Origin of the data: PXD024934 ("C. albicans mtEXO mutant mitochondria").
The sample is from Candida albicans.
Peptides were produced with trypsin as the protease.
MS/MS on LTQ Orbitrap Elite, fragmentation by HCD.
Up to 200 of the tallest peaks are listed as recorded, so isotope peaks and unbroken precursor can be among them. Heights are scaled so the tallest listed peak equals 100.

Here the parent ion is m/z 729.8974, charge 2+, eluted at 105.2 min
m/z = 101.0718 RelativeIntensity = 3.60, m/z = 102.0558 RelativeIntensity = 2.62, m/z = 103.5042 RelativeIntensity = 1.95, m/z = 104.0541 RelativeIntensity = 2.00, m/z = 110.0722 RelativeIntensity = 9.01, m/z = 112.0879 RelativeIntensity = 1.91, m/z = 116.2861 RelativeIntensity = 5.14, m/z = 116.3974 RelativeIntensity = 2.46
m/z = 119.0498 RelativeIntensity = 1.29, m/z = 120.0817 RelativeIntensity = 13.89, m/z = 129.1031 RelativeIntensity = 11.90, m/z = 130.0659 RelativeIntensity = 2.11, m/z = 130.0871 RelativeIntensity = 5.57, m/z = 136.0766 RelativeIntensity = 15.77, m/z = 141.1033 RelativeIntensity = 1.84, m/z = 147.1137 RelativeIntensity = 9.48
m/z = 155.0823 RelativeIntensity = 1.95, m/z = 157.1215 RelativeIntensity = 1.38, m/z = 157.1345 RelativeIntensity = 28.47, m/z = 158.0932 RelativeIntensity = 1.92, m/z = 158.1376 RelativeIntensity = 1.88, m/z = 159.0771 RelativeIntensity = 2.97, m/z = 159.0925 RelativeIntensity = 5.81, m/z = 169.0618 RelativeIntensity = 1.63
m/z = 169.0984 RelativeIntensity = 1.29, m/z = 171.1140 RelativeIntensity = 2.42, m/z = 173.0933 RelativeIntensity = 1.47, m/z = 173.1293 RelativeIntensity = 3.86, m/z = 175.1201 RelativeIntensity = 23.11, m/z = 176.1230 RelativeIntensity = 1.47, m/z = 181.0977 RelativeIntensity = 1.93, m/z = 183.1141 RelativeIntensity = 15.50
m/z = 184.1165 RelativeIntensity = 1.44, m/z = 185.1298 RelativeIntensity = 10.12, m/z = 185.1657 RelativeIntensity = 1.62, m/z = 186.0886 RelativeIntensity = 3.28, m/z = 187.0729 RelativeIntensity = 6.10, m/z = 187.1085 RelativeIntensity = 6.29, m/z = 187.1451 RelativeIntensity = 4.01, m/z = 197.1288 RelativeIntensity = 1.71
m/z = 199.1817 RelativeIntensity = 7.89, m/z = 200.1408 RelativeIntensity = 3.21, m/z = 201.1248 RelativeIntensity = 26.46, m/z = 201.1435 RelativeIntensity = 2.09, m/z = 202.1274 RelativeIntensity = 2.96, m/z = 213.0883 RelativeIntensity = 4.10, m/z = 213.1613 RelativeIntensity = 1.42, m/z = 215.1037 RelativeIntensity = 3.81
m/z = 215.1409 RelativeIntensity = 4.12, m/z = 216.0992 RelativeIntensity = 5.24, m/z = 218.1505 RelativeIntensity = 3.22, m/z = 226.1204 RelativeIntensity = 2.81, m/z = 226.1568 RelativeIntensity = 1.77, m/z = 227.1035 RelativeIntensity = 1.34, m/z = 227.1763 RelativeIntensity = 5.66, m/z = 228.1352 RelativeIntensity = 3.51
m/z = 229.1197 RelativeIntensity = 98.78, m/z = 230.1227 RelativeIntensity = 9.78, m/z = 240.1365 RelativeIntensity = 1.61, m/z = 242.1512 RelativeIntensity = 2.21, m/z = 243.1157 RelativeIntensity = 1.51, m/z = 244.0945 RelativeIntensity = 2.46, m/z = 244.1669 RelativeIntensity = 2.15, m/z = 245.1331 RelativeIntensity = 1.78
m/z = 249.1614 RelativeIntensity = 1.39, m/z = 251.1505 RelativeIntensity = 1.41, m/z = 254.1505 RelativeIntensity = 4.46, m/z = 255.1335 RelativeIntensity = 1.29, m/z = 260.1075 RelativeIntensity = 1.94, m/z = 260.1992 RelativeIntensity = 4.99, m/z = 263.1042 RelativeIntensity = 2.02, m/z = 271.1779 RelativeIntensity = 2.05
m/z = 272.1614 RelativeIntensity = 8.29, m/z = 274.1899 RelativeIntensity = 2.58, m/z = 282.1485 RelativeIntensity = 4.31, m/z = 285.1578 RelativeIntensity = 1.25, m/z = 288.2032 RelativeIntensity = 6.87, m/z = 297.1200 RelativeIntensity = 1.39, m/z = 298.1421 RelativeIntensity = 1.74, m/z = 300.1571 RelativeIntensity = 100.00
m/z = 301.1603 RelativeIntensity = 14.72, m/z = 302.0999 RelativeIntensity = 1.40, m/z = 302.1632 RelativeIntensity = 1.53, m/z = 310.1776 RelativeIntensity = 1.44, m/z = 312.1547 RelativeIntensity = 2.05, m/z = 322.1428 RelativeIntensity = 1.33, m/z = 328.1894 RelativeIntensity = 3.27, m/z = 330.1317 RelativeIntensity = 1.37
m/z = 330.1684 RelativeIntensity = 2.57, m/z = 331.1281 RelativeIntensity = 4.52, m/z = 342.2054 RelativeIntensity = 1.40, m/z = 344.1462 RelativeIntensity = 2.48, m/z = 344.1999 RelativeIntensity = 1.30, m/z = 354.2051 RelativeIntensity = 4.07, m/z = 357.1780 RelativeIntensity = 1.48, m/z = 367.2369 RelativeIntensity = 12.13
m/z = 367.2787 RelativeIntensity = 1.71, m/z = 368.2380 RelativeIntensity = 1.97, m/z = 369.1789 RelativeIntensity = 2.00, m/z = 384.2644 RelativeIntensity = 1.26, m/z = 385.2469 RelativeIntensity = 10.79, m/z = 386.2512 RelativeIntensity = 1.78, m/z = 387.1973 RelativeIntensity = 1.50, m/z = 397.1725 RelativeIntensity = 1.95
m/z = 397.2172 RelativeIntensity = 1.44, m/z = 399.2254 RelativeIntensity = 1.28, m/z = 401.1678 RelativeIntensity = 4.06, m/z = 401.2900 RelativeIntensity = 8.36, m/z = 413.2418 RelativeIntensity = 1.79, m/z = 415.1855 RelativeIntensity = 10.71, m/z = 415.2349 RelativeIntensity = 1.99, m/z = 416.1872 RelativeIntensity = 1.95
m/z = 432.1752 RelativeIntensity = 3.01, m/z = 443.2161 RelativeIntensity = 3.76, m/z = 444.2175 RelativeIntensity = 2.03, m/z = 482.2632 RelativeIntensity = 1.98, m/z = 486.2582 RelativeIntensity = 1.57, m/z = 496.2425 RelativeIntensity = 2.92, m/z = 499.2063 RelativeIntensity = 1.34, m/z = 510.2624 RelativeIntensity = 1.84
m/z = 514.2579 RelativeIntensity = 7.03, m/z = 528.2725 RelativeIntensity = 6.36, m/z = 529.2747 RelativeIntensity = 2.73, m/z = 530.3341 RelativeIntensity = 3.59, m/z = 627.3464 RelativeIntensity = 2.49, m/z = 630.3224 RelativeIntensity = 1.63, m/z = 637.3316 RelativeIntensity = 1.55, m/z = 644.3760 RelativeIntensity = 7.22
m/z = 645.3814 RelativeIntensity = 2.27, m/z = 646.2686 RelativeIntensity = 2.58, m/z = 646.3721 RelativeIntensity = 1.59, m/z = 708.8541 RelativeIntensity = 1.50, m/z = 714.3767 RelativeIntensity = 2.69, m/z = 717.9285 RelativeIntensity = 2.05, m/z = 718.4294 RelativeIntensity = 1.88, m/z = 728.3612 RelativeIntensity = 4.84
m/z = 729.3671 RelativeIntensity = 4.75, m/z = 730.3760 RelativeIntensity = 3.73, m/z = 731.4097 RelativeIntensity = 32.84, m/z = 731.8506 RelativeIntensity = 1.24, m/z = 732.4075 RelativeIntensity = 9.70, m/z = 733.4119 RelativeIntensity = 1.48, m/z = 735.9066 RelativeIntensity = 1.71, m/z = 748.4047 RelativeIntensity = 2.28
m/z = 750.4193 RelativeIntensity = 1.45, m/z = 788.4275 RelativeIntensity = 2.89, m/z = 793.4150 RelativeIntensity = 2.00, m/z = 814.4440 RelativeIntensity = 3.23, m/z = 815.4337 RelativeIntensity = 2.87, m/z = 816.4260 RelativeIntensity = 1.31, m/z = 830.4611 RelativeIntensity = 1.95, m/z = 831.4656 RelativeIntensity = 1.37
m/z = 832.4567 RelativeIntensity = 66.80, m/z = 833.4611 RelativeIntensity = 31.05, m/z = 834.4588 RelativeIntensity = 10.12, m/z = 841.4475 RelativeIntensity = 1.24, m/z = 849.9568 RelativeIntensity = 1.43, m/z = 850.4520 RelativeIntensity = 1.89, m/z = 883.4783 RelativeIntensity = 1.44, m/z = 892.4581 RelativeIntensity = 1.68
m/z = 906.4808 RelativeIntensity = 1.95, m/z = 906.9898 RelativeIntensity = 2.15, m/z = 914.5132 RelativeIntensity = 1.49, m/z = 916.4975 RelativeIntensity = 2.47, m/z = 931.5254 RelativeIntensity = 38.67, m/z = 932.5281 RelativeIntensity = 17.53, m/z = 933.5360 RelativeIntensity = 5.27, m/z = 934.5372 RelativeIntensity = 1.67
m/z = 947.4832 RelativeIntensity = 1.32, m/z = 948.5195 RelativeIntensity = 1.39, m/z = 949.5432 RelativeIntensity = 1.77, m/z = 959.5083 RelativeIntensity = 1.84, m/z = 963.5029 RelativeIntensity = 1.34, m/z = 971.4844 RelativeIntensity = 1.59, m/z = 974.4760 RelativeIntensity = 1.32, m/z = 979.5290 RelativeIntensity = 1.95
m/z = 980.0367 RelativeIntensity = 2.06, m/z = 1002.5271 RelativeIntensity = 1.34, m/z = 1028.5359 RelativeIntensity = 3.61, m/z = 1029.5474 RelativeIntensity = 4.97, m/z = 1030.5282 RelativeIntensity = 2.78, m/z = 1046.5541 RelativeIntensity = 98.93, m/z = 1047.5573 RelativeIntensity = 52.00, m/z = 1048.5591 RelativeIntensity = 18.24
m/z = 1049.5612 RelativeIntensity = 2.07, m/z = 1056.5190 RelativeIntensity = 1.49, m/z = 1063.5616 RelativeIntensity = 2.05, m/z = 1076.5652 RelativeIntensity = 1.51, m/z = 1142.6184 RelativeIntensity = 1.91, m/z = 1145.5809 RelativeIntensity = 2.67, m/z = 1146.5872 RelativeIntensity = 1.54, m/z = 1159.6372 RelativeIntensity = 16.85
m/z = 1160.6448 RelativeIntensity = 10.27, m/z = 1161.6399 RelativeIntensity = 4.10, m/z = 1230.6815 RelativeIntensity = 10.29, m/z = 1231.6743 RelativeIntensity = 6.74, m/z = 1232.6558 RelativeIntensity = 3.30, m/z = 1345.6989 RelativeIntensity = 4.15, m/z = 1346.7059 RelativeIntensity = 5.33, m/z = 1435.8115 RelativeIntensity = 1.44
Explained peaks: [(175.1201, "y1 +R"), (288.2032, "y2 +L"), (401.2900, "y3 +I"), (530.3341, "y4 +E"), (644.3760, "y5 +N"), (832.4567, "y7 +TS"), (931.5254, "y8 +V"), (1046.5541, "y9 +D"), (1159.6372, "y10 +I"), (1230.6815, "y11 +A"), (1345.6989, "y12 +D"), (229.1197, "b2 +LD"), (300.1571, "b3 +A"), (413.2418, "b4 +I"), (528.2725, "b5 +D"), (158.0932, "y1-17"), (271.1779, "y2-17"), (384.2644, "y3-17"), (714.3767, "y6-17"), (814.4440, "y7-18"), (815.4337, "y7-17"), (1028.5359, "y9-18"), (1142.6184, "y10-17"), (282.1485, "b3-18"), (510.2624, "b5-18"), (201.1248, "a2"), (272.1614, "a3"), (385.2469, "a4"), (157.1345, "internal AI-28"), (159.0771, "internal DA-28"), (185.1298, "internal AI"), (187.0729, "internal DA"), (187.1085, "internal DV-28"), (199.1817, "internal IL-28"), (215.1037, "internal DV"), (216.0992, "internal NE-28"), (227.1763, "internal IL"), (244.0945, "internal NE"), (328.1894, "internal IDV"), (331.1281, "internal SNE"), (357.1780, "internal NEI"), (399.2254, "internal AIDV"), (415.1855, "internal DAID"), (432.1752, "internal TSNE"), (102.0558, "imm(E)"), (112.0879, "imm(R-17)"), (158.1376, "internal AI-28 iso1"), (176.1230, "y1 iso1"), (202.1274, "a2 iso1"), (230.1227, "b2 iso1"), (301.1603, "b3 iso1"), (302.1632, "b3 iso2"), (386.2512, "a4 iso1"), (416.1872, "internal DAID iso1"), (529.2747, "b5 iso1"), (645.3814, "y5 iso1"), (833.4611, "y7 iso1"), (834.4588, "y7 iso2"), (932.5281, "y8 iso1"), (933.5360, "y8 iso2"), (934.5372, "y8 iso3"), (1047.5573, "y9 iso1"), (1048.5591, "y9 iso2"), (1049.5612, "y9 iso3"), (1160.6448, "y10 iso1"), (1161.6399, "y10 iso2"), (1231.6743, "y11 iso1"), (1346.7059, "y12 iso1")]
Proposed sequence: LDAIDVTSNEILR, probability 99%
PTMs: none
Elemental formula: C62H107N17O23
Monoisotopic mass: 1457.7726 Da
Share of listed intensity explained: 68%
Bond coverage: 11 of 12
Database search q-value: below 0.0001
Species: Candida albicans
Order taken from the database: T7-S8